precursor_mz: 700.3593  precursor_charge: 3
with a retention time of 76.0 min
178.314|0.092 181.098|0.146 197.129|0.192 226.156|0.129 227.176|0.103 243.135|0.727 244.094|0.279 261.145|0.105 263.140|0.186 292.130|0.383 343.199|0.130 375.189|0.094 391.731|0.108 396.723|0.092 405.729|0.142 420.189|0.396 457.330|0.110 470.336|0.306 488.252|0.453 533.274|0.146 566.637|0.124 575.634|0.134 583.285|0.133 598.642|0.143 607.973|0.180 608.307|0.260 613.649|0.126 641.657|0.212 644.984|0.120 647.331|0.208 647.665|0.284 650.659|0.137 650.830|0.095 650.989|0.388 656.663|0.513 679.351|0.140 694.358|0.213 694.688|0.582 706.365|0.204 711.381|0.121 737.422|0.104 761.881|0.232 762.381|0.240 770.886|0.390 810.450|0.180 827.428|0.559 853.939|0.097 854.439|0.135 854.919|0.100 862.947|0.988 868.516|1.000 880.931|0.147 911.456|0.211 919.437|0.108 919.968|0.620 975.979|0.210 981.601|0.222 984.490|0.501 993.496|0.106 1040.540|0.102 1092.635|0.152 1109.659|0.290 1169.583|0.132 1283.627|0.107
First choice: [-17.0265]-QDSIRKVTEENKELANEL (99%)
Monoisotopic mass: 2098.0542 Da | Precursor error: +0.9 ppm | Intensity explained: 47% | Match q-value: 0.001 | Source protein: Thrombospondin-1 (THBS1, P07996) | Position in protein: 295-312 | Organism: Homo sapiens | Precursor neutral mass: 2098.056 Da | Residues the ladder does not order: Q1-R5, T8-E9
Fragment assignments: 243.135 -> y2-H2O, 244.094 -> internal-EN, 261.145 -> y2, 375.189 -> y3, 396.723 -> b7-H2O++, 405.729 -> b7++, 583.285 -> b5, 694.358 -> precursor-H2O+++, 694.688 -> precursor-NH3+++, 706.365 -> b12++, 711.381 -> b6, 761.881 -> b13-H2O++, 762.381 -> b13-H2O++ isotope, 770.886 -> b13++, 810.450 -> b7, 827.428 -> b14++, 853.939 -> b15-H2O++, 854.439 -> b15-NH3++, 862.947 -> b15++, 911.456 -> b16-NH3++, 919.968 -> b16++, 975.979 -> b17-NH3++, 984.490 -> b17++, 1040.540 -> b9, 1169.583 -> b10, 1283.627 -> b11

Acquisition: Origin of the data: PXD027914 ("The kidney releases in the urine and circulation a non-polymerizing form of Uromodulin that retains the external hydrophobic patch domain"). Species sampled: Homo sapiens. Recorded for this sample: method: Orbitrap Fusion Lumos, chymotrypsin digest, EThcD. Protein cleavage by chymotrypsin. The data were collected using HCD fragmentation.